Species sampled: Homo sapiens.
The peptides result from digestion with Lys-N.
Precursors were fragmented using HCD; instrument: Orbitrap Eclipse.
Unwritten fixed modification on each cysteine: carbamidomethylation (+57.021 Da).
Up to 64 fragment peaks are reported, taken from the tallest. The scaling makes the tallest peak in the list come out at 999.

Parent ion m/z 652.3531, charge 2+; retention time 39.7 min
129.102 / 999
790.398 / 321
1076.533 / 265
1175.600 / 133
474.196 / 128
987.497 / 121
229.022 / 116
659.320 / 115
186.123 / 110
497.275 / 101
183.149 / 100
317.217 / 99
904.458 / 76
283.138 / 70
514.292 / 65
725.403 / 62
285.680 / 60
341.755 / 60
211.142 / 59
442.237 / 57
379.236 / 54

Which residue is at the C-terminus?
Leucine or isoleucine (L/I).

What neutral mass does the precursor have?
1302.692 Da, the result of (m/z minus 1.00728) times 2.

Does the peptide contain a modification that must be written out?
Modifications to report: none.

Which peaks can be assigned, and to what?
mz,ion
317.217,y3 +GKL
790.398,y7
904.458,y8 +N
1076.533,y10 +AT
1175.600,y11 +V
514.292,b5
725.403,b7 +PN
987.497,b9 +FD
211.142,b2-NH3
497.275,b5-NH3
186.123,int. GK
474.196,int. PNFD

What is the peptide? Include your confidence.
KVATNPNFDGKL
Estimated probability: 0.99

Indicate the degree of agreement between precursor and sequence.
Calc. m/z 652.3539, error -1.2 ppm.

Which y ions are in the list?
y3, y7, y8, y10 and y11.

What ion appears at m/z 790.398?
The peak at m/z 790.398 is y7: the last 7 residues (PNFDGKL), charge 1+.